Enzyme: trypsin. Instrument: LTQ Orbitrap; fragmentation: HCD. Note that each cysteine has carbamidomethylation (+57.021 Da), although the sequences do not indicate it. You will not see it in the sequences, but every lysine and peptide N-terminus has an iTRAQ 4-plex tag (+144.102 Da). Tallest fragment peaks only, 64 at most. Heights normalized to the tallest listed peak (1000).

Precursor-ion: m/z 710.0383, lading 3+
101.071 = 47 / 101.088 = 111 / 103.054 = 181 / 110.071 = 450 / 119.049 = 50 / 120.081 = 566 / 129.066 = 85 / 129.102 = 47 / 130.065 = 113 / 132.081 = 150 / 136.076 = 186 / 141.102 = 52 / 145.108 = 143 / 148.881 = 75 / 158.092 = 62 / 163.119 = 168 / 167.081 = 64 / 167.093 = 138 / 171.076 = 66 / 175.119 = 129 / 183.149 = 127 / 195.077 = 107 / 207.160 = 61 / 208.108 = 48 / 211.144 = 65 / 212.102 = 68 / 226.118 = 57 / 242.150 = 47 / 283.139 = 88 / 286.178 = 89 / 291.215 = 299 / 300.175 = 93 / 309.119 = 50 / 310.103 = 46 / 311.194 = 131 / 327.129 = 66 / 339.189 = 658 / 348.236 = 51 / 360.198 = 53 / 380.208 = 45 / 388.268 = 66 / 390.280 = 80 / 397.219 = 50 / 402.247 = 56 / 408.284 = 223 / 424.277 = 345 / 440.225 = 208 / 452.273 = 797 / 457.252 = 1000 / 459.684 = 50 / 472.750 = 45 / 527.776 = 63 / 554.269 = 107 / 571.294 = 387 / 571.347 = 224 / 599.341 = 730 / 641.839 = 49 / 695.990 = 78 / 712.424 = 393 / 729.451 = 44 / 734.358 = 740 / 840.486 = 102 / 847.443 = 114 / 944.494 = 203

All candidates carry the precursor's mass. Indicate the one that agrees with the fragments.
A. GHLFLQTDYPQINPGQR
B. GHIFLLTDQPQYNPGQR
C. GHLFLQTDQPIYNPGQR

C fits best.

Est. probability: 99%
Peak labels: immonium Q 101.071; immonium H 110.071; immonium F 120.081; immonium Y 136.076; whole tag 145.108; y1-NH3 158.092; y1 175.119; internal PI-CO 183.149; internal PI 211.144; internal NP 212.102; internal QP 226.118; internal LQ 242.150; internal PGQ 283.139; b4²⁺ 300.175; a2 311.194; b2 339.189; y3 360.198; a3 424.277; y4-NH3 440.225; b3 452.273; y4 457.252; y8²⁺ 472.750; y5-NH3 554.269; y5 571.294; a4 571.347; b4 599.341; b5 712.424; y6 734.358; b6 840.486; y7 847.443; y8 944.494